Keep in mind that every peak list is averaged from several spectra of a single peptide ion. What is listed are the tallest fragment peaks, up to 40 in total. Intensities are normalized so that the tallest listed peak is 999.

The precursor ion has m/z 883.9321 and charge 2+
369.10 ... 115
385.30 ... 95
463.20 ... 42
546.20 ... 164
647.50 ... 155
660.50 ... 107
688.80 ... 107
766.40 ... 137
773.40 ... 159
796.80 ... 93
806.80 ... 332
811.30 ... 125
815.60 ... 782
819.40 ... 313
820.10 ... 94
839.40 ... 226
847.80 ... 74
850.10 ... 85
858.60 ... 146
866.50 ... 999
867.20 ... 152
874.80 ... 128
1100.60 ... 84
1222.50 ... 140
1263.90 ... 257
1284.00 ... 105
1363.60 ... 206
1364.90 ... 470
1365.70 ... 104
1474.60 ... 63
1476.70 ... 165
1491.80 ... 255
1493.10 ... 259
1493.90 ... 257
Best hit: HHQTYVNNLNAAQEK
Confidence: 99%
PTMs: none
Chemical formula: C75H115N25O25
Calculated mass: 1765.8496 Da
Share of listed intensity explained: 47%
Organism: Schizosaccharomyces pombe
Order taken from the database: H2-Q3
Fragment assignments:
369.10 ... 115 <?>
385.30 ... 95 <b3-H2O>
463.20 ... 42 <?>
546.20 ... 164 <y5>
647.50 ... 155 <?>
660.50 ... 107 <y6>
688.80 ... 107 <?>
766.40 ... 137 <b6>
773.40 ... 159 <y7>
796.80 ... 93 <?>
806.80 ... 332 <y14-H2O²⁺>
811.30 ... 125 <b14²⁺>
815.60 ... 782 <y14²⁺>
819.40 ... 313 <?>
820.10 ... 94 <?>
839.40 ... 226 <?>
847.80 ... 74 <?>
850.10 ... 85 <?>
858.60 ... 146 <?>
866.50 ... 999 <?>
867.20 ... 152 <?>
874.80 ... 128 <precursor-H2O²⁺>
1100.60 ... 84 <y10>
1222.50 ... 140 <?>
1263.90 ... 257 <y11>
1284.00 ... 105 <?>
1363.60 ... 206 <b12>
1364.90 ... 470 <y12>
1365.70 ... 104 <?>
1474.60 ... 63 <?>
1476.70 ... 165 <?>
1491.80 ... 255 <b13>
1493.10 ... 259 <?>
1493.90 ... 257 <?>

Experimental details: The sample was obtained from Schizosaccharomyces pombe. These are CID spectra. Fragments were measured at unit resolution, so match them within 0.5 m/z.